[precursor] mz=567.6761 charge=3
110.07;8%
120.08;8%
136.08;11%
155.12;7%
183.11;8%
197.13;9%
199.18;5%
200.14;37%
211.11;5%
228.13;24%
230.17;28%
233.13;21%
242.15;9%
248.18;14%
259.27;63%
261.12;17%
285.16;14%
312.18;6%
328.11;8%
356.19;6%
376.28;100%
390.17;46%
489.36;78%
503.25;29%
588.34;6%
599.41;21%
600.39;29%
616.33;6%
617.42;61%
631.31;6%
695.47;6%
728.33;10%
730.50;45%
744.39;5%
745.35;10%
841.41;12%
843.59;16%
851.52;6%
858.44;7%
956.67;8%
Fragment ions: 376.28 -> y1 +K[+229.1629]; 489.36 -> y2 +I; 617.42 -> y3 +Q; 730.50 -> y4 +L; 843.59 -> y5 +L; 956.67 -> y6 +L; 228.13 -> b2 +NL; 285.16 -> b3 +G; 356.19 -> b4 +A; 745.35 -> b7 +PYE; 858.44 -> b8 +L; 599.41 -> y3-H2O; 600.39 -> y3-NH3; 211.11 -> b2-NH3; 728.33 -> b7-NH3; 841.41 -> b8-NH3; 200.14 -> a2; 233.13 -> int(PY-CO); 242.15 -> int(LQ); 261.12 -> int(PY); 390.17 -> int(PYE); 503.25 -> int(PYEL); 616.33 -> int(PYELL); 136.08 -> imm Y; 230.17 -> whole tag
Proposed sequence: NLGAPYELLLQIK[+229.1629] (almost certain)
Modified residues: a TMT 6/10/11-plex tag on K13; Theoretical neutral mass: 1700.0075 Da; Intensity explained: 80%; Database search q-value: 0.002; Precursor neutral mass: 1700.006 Da

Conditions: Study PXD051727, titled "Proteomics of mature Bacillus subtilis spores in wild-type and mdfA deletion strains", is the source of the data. Source organism: Bacillus subtilis PY79. The sample: strain: PY79; material: mature spores; extract: high pH reversed-phase peptide fraction; fraction: 5. Protein cleavage by trypsin. Acquisition instrument: Orbitrap Fusion.